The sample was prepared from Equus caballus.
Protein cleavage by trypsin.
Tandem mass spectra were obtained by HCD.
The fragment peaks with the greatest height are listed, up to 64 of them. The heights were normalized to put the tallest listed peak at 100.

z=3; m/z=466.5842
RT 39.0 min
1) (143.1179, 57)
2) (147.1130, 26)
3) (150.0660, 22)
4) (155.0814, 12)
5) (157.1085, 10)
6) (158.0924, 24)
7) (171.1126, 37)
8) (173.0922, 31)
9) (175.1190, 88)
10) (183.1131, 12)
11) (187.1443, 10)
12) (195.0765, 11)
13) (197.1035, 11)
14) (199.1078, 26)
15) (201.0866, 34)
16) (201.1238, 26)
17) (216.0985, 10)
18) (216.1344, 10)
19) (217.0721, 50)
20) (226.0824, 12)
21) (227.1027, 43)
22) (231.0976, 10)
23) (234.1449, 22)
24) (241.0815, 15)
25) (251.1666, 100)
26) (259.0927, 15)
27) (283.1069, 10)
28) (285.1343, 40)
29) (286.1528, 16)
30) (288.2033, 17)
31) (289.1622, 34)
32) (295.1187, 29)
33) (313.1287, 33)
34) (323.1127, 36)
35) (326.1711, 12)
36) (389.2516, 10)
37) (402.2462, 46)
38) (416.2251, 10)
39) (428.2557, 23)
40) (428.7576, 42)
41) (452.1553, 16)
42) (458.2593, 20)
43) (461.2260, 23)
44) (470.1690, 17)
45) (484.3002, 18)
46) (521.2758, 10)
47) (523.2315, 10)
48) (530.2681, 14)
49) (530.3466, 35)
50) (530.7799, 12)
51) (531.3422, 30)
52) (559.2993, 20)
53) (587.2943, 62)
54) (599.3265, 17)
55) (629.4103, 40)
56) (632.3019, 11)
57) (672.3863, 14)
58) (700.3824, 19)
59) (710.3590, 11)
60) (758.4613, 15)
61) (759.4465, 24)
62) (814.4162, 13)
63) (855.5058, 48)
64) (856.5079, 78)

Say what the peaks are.
143.1179 (a2), 157.1085 (y1-H2O), 158.0924 (y1-NH3), 171.1126 (b2), 175.1190 (y1), 289.1622 (y3), 326.1711 (int PEV), 402.2462 (y4), 428.2557 (y8++), 530.3466 (y5), 629.4103 (y6), 855.5058 (y8)

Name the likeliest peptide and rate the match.
VAEENPEVKLGGR (near certain, 99%)

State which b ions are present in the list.
b2.

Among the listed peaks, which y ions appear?
y1, y3, y4, y5, y6 and y8.

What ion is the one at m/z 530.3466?
At m/z 530.3466 the ion is y5, which denotes the last 5 residues (KLGGR), charge 1+.

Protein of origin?
Beta-1,4-galactosyltransferase (B4GALT1, A0A3Q2HJJ4), residues 154 to 166.